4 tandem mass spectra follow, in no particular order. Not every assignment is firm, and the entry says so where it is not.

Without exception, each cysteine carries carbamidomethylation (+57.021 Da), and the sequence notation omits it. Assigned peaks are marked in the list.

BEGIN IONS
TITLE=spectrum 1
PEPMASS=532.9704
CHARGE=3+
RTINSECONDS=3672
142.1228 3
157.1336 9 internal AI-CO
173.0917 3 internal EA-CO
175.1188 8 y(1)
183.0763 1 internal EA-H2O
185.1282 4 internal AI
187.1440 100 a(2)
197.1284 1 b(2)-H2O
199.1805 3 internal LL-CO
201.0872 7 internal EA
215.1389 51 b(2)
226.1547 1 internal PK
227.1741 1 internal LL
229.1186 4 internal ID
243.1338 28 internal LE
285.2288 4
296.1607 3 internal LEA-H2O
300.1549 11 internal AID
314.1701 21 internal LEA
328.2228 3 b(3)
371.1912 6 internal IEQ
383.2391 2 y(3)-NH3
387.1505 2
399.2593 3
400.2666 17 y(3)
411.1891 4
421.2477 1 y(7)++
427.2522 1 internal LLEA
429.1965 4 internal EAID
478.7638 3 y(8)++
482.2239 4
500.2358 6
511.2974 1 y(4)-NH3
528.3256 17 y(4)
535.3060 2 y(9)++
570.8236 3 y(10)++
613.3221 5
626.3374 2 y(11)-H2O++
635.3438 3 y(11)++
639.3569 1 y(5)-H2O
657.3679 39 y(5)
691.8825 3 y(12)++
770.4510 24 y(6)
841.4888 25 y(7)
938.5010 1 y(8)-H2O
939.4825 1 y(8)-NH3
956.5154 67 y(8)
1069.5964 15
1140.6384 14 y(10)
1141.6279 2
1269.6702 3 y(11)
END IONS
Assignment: TLLEAIDAIEQPKR (99%)

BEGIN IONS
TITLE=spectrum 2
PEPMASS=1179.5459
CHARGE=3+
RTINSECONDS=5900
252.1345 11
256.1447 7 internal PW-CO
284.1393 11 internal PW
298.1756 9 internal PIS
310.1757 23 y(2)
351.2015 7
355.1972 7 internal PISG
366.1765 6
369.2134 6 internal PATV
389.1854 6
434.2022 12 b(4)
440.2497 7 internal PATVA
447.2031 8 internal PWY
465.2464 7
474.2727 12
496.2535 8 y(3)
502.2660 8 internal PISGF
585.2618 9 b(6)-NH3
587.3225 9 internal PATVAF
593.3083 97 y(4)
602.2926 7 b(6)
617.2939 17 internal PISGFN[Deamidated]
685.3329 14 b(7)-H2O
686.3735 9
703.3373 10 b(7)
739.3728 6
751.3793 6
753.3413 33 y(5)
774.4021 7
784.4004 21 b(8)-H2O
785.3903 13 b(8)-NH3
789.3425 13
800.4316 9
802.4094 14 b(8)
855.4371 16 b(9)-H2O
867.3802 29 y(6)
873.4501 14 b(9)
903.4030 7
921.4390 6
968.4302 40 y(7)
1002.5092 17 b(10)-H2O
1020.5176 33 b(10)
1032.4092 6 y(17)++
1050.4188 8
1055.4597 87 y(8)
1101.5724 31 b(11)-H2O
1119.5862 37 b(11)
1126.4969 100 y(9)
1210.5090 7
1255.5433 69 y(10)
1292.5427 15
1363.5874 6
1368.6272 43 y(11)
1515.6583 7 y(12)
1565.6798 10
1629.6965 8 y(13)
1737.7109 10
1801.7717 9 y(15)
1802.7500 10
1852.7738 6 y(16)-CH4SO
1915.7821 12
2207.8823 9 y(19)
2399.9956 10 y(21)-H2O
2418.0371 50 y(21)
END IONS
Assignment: VGYNPATVAFVPISGFN[Deamidated]GDNM[Oxidation]LEASTNCPWYK (70%) / something else (30%)

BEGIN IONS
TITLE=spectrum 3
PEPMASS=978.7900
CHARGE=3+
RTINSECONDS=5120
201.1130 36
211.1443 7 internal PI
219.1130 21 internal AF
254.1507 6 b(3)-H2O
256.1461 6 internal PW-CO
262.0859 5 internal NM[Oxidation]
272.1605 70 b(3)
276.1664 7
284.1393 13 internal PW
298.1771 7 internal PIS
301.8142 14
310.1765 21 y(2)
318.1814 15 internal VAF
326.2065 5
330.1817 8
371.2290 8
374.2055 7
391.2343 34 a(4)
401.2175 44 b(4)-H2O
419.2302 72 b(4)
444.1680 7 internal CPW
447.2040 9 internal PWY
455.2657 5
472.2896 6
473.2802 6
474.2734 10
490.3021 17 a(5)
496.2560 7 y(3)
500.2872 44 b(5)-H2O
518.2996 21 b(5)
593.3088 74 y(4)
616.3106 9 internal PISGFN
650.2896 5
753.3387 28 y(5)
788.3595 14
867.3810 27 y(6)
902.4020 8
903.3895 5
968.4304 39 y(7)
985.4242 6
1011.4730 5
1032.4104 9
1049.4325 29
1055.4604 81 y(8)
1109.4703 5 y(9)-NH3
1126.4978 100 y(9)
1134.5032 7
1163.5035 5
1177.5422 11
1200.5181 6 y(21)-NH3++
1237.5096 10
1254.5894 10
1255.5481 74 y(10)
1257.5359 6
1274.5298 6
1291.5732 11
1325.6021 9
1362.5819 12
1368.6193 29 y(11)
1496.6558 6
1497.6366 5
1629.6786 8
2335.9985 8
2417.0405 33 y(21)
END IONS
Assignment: TVAFVPISGFNGDNM[Oxidation]LEASTNCPWYK (98%)

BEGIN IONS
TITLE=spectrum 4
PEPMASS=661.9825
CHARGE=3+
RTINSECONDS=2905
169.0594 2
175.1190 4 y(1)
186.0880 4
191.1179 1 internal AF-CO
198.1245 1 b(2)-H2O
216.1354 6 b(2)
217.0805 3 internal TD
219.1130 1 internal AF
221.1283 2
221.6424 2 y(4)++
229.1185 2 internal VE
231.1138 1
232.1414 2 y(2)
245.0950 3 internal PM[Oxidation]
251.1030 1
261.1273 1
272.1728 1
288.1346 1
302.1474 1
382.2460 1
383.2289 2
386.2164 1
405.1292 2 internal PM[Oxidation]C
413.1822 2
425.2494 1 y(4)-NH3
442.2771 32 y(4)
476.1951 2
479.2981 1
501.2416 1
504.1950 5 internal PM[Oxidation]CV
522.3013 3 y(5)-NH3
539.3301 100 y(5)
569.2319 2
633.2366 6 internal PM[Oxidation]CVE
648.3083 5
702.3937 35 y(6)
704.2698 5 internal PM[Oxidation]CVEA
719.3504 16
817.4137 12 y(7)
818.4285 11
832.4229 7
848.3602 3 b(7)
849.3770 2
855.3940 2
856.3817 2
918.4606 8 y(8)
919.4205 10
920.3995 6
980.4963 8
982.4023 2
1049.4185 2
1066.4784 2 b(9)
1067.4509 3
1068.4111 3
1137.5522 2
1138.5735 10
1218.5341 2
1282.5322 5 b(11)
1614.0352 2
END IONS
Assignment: SKPM[Oxidation]CVEAFTDYPPLGR (98%)

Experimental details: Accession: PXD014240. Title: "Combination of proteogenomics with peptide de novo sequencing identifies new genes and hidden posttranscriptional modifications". This sample is of Sordaria macrospora origin. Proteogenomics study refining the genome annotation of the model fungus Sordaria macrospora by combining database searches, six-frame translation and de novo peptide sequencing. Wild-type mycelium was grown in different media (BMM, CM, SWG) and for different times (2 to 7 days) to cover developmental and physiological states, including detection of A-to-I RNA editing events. Conditions of this sample: strain: R19027 (wild type); genotype: wild type; genome: PRJNA391581; material: mycelium; time: 7 days; medium: BMM liquid medium; method: trypsin digestion, pH 8. Protein cleavage by trypsin.